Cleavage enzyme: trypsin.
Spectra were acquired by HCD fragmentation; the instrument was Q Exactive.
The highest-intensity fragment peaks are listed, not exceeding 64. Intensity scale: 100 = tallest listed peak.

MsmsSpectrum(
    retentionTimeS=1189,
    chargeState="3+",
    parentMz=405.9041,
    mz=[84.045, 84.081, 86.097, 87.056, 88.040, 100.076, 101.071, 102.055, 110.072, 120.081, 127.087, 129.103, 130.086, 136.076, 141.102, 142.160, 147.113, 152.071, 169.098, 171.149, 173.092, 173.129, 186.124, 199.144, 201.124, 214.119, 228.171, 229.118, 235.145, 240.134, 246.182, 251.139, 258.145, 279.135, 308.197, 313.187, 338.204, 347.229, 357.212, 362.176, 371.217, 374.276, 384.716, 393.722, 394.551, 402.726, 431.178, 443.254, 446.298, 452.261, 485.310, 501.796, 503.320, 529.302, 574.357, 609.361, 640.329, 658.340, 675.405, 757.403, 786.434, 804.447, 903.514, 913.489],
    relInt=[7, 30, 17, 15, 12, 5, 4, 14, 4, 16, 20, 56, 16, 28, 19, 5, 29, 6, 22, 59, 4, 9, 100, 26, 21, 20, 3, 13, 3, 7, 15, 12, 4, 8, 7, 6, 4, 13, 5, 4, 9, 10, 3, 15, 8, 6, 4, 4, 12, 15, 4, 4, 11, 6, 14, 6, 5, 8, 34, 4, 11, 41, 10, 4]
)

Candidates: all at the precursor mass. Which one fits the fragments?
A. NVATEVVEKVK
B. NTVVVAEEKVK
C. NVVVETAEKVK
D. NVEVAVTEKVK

Select C (NVVVETAEKVK). Count of matched b and y ions: 6 for A, 4 for B, 14 for C and 6 for D.

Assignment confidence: firm
Fragment matches: Imm-E-H2O 84.045; Imm-K-NH3 84.081; a_1 87.056; Imm-E 102.055; y_1-H2O 129.103; y_1-NH3 130.086; y_1 147.113; int VV-CO 171.149; int TA 173.092; a_2 186.124; int VV 199.144; int VE-CO 201.124; b_2 214.119; y_2-H2O 228.171; int VE 229.118; int EK-H2O 240.134; y_2 246.182; int EK 258.145; b_3 313.187; y_6^2+ 338.204; int EKV 357.212; y_3 374.276; y_7-H2O^2+ 393.722; y_7^2+ 402.726; int ETAE 431.178; y_8-H2O^2+ 443.254; y_8^2+ 452.261; y_4-H2O 485.310; y_9^2+ 501.796; y_4 503.320; y_5 574.357; y_6 675.405; y_7-H2O 786.434; y_7 804.447; y_8 903.514